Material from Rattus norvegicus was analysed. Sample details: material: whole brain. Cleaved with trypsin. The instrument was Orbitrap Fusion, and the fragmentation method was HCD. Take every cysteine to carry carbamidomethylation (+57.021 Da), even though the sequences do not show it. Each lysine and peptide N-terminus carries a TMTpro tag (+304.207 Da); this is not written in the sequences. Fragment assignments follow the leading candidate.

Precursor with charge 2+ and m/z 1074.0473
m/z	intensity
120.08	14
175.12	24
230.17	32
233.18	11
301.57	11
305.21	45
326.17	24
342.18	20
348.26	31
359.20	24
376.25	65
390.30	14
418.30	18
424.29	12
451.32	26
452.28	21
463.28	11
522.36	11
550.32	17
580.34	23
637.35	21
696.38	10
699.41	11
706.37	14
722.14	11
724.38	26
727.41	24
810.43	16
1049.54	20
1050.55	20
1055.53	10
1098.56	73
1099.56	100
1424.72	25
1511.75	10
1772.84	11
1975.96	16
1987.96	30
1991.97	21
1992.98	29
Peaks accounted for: 120.08 = imm(F), 175.12 = y1, 305.21 = cleaved tag, 326.17 = int(PLD), 342.18 = y3-NH3, 348.26 = a1, 359.20 = y3, 376.25 = b1, 463.28 = b2, 550.32 = b3, 637.35 = b4, 696.38 = a5, 706.37 = b5-H2O, 724.38 = b5, 1049.54 = b8, 1050.55 = b8 isotope, 1098.56 = y9
Candidate: ASSSSPLDYSFQLTPSR
ID confidence: 99%
Alternative assignments: none found
Precursor mass error: -3.1 ppm; Explained intensity: 48%; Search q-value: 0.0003; Measured neutral mass: 2146.080 Da